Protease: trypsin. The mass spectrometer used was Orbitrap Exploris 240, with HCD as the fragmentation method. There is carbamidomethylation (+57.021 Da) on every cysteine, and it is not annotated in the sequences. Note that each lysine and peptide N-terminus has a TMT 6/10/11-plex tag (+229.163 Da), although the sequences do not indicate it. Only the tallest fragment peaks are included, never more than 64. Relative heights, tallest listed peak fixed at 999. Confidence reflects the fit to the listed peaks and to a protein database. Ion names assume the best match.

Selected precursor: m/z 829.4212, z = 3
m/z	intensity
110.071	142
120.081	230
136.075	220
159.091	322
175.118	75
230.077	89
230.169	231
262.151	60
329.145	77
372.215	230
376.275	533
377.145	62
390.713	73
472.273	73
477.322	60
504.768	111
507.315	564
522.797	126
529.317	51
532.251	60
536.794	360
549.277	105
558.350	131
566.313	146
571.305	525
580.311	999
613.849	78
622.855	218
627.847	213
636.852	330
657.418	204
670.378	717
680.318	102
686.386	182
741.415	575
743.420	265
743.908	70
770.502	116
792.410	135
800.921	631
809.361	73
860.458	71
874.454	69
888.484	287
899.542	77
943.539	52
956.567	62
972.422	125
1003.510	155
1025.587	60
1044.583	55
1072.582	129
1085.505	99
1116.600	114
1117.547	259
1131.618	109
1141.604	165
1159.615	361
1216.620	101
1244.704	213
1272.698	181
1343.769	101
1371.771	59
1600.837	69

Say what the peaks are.
175.118 y1 | 549.277 y4 | 680.318 y5 | 809.361 y6 | 972.422 y7 | 1085.505 y8 | 558.350 b3 | 657.418 b4 | 770.502 b5 | 899.542 b6 | 956.567 b7 | 1116.600 b8 | 532.251 y4-NH3 | 136.075 immonium Y | 159.091 immonium W | 230.169 whole tag

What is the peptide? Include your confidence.
* SLQVLEGCWVLYEMPNYR, 99%
Likely interfering peptide: RLEDLSESIVNDFAYMK/3 at m/z 830.11, with 376.275 y1 | 507.315 y2 | 670.378 y3 | 741.415 y4 | 888.484 y5 | 943.539 b6 | 1003.510 y6 | 1072.582 b7 | 1159.615 b8 | 1216.620 y8 | 1272.698 b9 | 1371.771 b10 | 1600.837 b12